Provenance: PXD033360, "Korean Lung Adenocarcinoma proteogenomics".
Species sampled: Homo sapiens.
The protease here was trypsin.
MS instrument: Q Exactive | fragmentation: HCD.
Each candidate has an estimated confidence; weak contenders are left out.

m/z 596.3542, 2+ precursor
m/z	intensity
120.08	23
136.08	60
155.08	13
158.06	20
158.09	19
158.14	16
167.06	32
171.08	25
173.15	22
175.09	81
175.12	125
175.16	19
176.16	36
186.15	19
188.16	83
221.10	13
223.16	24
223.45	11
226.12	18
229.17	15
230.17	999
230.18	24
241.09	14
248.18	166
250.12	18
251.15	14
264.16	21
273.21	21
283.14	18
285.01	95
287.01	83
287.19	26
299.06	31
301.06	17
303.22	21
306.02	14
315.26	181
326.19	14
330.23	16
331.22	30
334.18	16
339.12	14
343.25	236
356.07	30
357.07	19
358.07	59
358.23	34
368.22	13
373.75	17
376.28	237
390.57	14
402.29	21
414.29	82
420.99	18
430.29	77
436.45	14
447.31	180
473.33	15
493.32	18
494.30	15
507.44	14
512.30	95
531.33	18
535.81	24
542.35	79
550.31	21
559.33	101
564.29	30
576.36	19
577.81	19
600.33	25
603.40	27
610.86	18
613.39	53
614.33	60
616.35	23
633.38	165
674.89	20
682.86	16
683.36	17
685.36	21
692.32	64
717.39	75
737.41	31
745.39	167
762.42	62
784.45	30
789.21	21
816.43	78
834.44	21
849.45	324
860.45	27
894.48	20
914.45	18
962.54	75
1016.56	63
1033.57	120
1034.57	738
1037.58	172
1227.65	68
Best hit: [+229.1629]-LSEGEAK[+229.1629]
Match confidence: firm
Matched intensity: 44%
Bonds covered: 6 of 6
From protein: Transport and Golgi organization protein 1 homolog (MIA3, Q5JRA6)
Residues: 677-683
Protein's organism: Homo sapiens
Order not fixed by the main ion series: none
Fragment ions: 230.17 -> tag ion | 849.45 -> y6 | 376.28 -> y1 | 343.25 -> b1 | 315.26 -> a1 | 447.31 -> y2 | 745.39 -> b5 | 633.38 -> y4 | 559.33 -> b3 | 816.43 -> b6 | 430.29 -> b2 | 717.39 -> a5 | 762.42 -> y5 | 616.35 -> b4 | 402.29 -> a2 | 576.36 -> y3 | 531.33 -> a3